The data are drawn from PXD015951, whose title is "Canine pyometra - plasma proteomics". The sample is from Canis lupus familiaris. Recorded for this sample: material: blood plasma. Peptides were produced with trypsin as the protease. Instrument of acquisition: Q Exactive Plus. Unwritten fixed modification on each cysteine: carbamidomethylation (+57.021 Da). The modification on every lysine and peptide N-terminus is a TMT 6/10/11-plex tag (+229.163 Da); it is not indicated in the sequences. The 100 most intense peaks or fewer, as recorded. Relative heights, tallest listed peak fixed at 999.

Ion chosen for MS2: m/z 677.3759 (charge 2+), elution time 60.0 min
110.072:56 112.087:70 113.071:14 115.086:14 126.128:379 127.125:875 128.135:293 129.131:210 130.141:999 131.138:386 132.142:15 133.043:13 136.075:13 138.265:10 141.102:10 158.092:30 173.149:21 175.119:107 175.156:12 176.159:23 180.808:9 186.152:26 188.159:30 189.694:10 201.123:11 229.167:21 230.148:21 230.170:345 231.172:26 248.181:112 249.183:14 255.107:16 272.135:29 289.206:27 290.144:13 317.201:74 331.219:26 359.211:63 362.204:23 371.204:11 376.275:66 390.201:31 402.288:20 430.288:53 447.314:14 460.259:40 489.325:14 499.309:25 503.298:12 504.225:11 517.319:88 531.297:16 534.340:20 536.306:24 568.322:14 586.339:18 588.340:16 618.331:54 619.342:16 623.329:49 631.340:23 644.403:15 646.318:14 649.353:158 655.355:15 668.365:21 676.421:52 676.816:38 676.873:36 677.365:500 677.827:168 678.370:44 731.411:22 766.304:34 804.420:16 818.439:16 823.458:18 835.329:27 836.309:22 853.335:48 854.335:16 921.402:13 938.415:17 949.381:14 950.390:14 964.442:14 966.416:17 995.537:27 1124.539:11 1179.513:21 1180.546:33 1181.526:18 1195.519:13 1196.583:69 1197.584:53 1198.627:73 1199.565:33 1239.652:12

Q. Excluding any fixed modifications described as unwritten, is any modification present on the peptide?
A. Negative.

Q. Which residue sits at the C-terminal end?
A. K, lysine.

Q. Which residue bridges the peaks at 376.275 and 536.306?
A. The separation is 160.031, consistent with cysteine (C) with carbamidomethylation at residue mass 160.031.

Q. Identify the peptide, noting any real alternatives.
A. ETASISCK [almost certain]

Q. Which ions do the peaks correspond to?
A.
376.275 y1 +K
536.306 y2 +C
623.329 y3 +S
823.458 y5 +SI
995.537 y7 +TA
359.211 b1 +E
460.259 b2 +T
531.297 b3 +A
618.331 b4 +S
731.411 b5 +I
818.439 b6 +S
331.219 a1
503.298 a3
668.365 parent-H2O²⁺
133.043 Imm-C(cam)
230.170 whole tag
126.128 reporter ion
127.125 reporter ion
128.135 reporter ion
129.131 reporter ion
130.141 reporter ion
131.138 reporter ion
132.142 reporter ion 13C
231.172 whole tag 13C

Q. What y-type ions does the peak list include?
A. y1, y2, y3, y5 and y7.

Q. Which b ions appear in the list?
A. b1, b2, b3, b4, b5 and b6.

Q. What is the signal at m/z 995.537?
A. m/z 995.537, ion y7, the last 7 residues (TASISCK), charge 1+.

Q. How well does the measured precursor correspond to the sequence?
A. Compared with the calculated m/z (677.3760), the error amounts to -0.2 ppm.